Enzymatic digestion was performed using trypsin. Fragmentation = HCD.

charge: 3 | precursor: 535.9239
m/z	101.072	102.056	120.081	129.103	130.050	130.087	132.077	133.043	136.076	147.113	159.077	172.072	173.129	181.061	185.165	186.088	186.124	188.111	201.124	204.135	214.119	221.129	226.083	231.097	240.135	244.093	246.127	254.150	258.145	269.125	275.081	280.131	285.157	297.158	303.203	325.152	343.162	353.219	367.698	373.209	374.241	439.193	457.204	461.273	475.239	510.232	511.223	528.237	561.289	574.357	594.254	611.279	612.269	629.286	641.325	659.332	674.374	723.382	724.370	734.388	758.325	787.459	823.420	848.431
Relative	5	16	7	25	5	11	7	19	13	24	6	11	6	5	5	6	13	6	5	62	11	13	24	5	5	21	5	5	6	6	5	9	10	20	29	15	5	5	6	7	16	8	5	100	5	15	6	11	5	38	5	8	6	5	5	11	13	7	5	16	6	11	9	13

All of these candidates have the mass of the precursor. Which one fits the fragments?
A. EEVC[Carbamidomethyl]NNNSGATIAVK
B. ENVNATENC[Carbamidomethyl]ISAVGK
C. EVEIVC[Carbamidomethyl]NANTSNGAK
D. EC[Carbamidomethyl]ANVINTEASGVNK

ENVNATENC[Carbamidomethyl]ISAVGK (B).

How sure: high
Peak identities: 102.06 -> a_1, 129.10 -> y_1-H2O, 130.09 -> y_1-NH3, 133.04 -> Imm-C(cam), 147.11 -> y_1, 159.08 -> int. SA, 173.13 -> int. IS-CO, 186.09 -> int. NA, 186.12 -> y_2-H2O, 201.12 -> int. IS, 204.14 -> y_2, 214.12 -> int. NV, 226.08 -> b_2-H2O, 231.10 -> int. TE, 240.14 -> int. SAV-H2O, 244.09 -> b_2, 258.15 -> int. SAV, 275.08 -> int. NC[Carbamidomethyl], 285.16 -> int. VNA, 303.20 -> y_3, 325.15 -> b_3-H2O, 343.16 -> b_3, 367.70 -> y_7++, 374.24 -> y_4, 439.19 -> b_4-H2O, 457.20 -> b_4, 461.27 -> y_5, 510.23 -> b_5-H2O, 528.24 -> b_5, 574.36 -> y_6, 611.28 -> b_6-H2O, 612.27 -> b_6-NH3, 629.29 -> b_6, 734.39 -> y_7, 758.33 -> b_7, 848.43 -> y_8